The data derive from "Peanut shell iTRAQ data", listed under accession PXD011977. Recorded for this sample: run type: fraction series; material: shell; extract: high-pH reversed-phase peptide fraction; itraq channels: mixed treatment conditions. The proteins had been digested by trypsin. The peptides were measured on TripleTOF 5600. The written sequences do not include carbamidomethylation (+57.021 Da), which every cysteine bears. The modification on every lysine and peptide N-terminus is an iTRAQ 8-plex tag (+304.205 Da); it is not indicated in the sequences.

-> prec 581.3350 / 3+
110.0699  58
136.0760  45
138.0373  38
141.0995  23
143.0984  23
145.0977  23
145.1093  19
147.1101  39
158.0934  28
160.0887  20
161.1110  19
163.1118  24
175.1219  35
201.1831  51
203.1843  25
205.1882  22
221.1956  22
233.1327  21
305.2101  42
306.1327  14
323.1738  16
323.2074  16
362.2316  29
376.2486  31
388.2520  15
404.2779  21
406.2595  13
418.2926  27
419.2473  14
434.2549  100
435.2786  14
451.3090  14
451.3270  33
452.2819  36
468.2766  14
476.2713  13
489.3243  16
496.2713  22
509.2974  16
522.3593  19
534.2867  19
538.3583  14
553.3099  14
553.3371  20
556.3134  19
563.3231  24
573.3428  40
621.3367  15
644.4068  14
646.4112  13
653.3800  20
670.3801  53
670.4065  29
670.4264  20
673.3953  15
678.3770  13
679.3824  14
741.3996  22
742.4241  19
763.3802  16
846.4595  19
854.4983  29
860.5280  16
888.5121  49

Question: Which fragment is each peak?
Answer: y1 +R = 175.1219 | y5 = 573.3428 | y6 +P = 670.3801 | y8 +IA = 854.4983 | b1 +E = 434.2549 | b3 +FP = 678.3770 | b5 +PL = 888.5121 | y1-NH3 = 158.0934 | y5-NH3 = 556.3134 | y8-NH3++ = 419.2473 | b2-H2O = 563.3231 | a1 = 406.2595 | a2 = 553.3371 | intact tag = 305.2101

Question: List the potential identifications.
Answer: EFPPLIAPPTSIR - 90%

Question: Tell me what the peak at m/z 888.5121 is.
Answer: The ion b5 gives the peak at m/z 888.5121; it corresponds to the first 5 residues (EFPPL), charge 1+.

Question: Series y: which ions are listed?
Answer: y1, y5, y6 and y8.

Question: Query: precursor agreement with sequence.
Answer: The theoretical m/z is 581.3433, which gives an error of -14.3 ppm.

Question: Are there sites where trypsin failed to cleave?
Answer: There are none.